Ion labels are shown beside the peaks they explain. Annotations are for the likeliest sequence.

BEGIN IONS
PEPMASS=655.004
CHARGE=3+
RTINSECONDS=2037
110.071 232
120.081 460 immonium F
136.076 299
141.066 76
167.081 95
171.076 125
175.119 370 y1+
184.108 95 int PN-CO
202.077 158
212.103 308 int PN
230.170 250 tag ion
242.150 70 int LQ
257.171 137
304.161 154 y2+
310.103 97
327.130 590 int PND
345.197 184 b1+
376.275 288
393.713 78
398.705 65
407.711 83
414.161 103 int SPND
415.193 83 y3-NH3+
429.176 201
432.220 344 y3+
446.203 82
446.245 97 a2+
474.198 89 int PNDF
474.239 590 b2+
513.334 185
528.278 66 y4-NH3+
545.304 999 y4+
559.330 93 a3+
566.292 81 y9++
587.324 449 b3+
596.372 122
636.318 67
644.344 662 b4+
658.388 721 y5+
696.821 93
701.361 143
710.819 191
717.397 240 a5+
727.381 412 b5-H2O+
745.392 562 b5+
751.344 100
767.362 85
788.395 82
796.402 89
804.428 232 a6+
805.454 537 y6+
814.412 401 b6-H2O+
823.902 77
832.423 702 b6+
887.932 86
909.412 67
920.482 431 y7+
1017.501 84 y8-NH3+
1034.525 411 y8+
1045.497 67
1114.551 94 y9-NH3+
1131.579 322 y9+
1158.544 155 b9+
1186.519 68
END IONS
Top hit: [TMT6plex]-DELGTSPNDFILQER, 0.99
Modified residues: a TMT 6/10/11-plex tag on the N-terminus | Chemical formula: C82[13C]4H136N21[15N]O30 | Monoisotopic mass: 1961.9897 Da | Precursor neutral mass: 1961.990 Da

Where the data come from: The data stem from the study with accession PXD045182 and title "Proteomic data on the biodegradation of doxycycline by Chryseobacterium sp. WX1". Sample from Chryseobacterium sp. P567. Recorded for this sample: strain: WX1; material: cells; time: 24 h; medium: doxycycline degradation medium. Protease used: trypsin. How were the spectra acquired? On Orbitrap Exploris 480, using HCD.